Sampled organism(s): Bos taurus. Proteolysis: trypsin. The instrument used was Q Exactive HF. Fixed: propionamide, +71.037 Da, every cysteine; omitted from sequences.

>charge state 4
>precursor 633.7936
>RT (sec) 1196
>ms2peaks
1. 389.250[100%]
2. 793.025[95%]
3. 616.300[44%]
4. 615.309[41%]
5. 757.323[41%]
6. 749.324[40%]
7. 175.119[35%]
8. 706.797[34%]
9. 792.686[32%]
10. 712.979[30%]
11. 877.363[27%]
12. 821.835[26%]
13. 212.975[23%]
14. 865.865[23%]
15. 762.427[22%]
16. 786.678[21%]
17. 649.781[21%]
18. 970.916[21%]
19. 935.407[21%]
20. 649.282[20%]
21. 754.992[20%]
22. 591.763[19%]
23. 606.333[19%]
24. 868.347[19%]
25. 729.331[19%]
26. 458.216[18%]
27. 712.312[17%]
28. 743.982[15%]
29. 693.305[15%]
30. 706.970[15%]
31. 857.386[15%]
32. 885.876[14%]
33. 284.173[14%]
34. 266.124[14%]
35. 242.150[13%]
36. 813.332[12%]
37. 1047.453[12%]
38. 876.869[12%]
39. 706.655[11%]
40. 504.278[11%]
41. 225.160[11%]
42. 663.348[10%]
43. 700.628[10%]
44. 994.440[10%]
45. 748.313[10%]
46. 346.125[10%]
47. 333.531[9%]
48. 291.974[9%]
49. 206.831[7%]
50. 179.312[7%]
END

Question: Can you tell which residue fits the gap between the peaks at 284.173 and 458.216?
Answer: Delta = 174.043; match: cysteine (C) with propionamide (residue mass 174.046).

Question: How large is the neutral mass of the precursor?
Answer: 2531.145 Da [(m/z − 1.00728) × 4].

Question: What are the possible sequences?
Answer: GVLQGHAVQETDDTSHQEAACHK
ID confidence: 99%

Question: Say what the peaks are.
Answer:
- internal LQ, 242.150
- internal HQ, 266.124
- y2+, 284.173
- internal ETD, 346.125
- y3+, 458.216
- y10++, 591.763
- y11++, 649.282
- y11++ isotope, 649.781
- b7+, 663.348
- y18+++, 693.305
- y12++, 706.797
- y19+++, 712.312
- y6+, 729.331
- y13-H2O++, 748.313
- y20+++, 754.992
- y13++, 757.323
- b8+, 762.427
- y21+++, 792.686
- y14-NH3++, 813.332
- y14++, 821.835
- y7+, 857.386
- y15-H2O++, 876.869
- y15-NH3++, 877.363
- y15++, 885.876
- y16++, 935.407
- y17++, 970.916
- y8+, 994.440

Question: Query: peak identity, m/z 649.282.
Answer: What appears at m/z 649.282 is y11++, namely the last 11 residues (DTSHQEAACHK), charge 2+.

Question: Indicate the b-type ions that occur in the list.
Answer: b7 and b8.

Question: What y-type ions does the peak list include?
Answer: y2, y3, y6, y7, y8, y10, y11, y12, y13, y14, y15, y16, y17, y18, y19, y20 and y21.